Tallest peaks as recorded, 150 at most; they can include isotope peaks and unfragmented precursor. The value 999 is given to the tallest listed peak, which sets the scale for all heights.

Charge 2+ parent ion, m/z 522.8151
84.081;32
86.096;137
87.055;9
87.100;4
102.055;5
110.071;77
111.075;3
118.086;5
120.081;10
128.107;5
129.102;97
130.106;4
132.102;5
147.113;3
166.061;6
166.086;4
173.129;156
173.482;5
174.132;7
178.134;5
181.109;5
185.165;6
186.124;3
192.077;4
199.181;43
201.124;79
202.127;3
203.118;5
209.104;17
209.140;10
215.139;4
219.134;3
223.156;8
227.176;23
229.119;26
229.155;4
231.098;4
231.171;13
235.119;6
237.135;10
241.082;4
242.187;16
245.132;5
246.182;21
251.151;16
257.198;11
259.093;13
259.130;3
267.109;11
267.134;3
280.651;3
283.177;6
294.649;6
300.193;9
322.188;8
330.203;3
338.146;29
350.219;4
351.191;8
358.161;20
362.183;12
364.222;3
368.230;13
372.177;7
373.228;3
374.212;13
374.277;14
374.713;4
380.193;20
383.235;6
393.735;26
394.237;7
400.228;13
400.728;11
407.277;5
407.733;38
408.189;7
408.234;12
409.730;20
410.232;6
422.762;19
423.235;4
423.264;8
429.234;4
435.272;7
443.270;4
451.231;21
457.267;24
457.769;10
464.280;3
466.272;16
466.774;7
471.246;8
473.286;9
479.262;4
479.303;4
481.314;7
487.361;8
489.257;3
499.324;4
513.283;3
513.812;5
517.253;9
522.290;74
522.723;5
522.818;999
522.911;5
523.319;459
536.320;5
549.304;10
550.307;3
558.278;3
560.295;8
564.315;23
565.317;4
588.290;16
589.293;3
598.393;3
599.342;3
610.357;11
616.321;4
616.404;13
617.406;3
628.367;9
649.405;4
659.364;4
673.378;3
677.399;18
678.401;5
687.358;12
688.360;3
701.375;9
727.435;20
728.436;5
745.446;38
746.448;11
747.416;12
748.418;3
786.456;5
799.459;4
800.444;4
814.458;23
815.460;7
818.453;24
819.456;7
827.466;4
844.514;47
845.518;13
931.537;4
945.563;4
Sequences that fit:
* ILAHEIHVL (prob. 99%)
Mods: none
Formula: C49H81N13O12
Calculated mass: 1043.6128 Da
Explained intensity: 64%
Cleavages seen: 8 of 8
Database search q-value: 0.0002
From protein: Serum paraoxonase/arylesterase 2 (PON2, Q15165)
Position in protein: 239-247
Organism: Homo sapiens
Neutral mass: 1043.616 Da
Residues the ladder does not order: none
Peak assignments:
* 132.102 = y1 +L
* 231.171 = y2 +V
* 368.230 = y3 +H
* 481.314 = y4 +I
* 610.357 = y5 +E
* 747.416 = y6 +H
* 374.212 = y6^2+
* 818.453 = y7 +A
* 409.730 = y7^2+
* 931.537 = y8 +L
* 466.272 = y8^2+
* 227.176 = b2 +IL
* 435.272 = b4 +AH
* 564.315 = b5 +E
* 677.399 = b6 +I
* 814.458 = b7 +H
* 407.733 = b7^2+
* 457.267 = b8^2+ +V
* 350.219 = y3-18
* 800.444 = y7-18
* 199.181 = a2
* 407.277 = a4
* 536.320 = a5
* 649.405 = a6
* 513.812 = precursor-18^2+
* 522.818 = precursor^2+
* 322.188 = LAH internal
* 338.146 = AHE internal
* 362.183 = HEI-18 internal
* 380.193 = HEI internal
* 451.231 = LAHE internal
* 479.262 = EIHV internal
* 517.253 = HEIH internal
* 86.096 = immonium L/I
* 102.055 = immonium E
* 110.071 = immonium H
* 87.100 = immonium L/I isotope
* 111.075 = immonium H isotope
* 374.713 = y6^2+ isotope
* 408.234 = b7^2+ isotope
* 410.232 = y7^2+ isotope
* 457.769 = b8^2+ isotope
* 466.774 = y8^2+ isotope
* 523.319 = precursor^2+ isotope
* 565.317 = b5 isotope
* 678.401 = b6 isotope
* 748.418 = y6 isotope
* 815.460 = b7 isotope
* 819.456 = y7 isotope

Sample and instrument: The sample is from Homo sapiens. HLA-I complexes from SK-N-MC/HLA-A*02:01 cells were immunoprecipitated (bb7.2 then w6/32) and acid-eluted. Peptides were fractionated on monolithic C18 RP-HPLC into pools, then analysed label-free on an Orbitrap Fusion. These are peptides measured without any protease digest. Instrument and fragmentation method: Orbitrap Fusion, HCD.